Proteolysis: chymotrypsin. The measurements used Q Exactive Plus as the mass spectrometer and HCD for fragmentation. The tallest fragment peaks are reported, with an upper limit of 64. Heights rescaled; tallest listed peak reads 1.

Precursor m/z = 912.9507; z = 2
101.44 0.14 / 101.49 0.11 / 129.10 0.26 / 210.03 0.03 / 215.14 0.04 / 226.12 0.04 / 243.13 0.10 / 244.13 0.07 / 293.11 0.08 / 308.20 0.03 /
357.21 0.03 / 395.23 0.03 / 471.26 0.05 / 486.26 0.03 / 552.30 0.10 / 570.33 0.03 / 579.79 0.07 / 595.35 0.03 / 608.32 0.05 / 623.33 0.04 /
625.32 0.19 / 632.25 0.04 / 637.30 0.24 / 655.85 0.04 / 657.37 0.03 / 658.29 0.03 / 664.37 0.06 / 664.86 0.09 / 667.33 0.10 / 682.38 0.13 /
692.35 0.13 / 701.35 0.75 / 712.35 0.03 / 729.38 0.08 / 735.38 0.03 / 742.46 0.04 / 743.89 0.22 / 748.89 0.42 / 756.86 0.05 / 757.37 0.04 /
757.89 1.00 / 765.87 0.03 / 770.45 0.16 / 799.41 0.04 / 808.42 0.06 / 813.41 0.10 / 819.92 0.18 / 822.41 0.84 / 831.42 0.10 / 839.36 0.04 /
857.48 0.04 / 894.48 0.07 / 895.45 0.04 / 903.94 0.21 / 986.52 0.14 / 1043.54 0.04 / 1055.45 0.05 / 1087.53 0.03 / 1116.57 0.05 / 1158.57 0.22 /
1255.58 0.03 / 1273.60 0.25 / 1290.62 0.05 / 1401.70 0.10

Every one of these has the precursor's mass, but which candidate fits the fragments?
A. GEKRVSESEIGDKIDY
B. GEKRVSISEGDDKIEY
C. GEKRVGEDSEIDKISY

B; GEKRVSISEGDDKIEY.

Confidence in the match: 99%
Ions assigned:
215.14  int(IE-CO)
243.13  int(IE)
244.13  int(DK)
293.11  y2-H2O
357.21  int(DKI)
471.26  b4
486.26  int(DKIE)
552.30  y4
570.33  b5
579.79  b11 2+
637.30  b12 2+
657.37  b6
667.33  y5
692.35  b13-H2O 2+
701.35  b13 2+
742.46  a7
748.89  b14-H2O 2+
757.89  b14 2+
770.45  b7
813.41  b15-H2O 2+
819.92  y14 2+
822.41  b15 2+
857.48  b8
903.94  precursor-H2O 2+
986.52  b9
1043.54  b10
1055.45  y9
1158.57  b11
1255.58  y11
1273.60  b12
1401.70  b13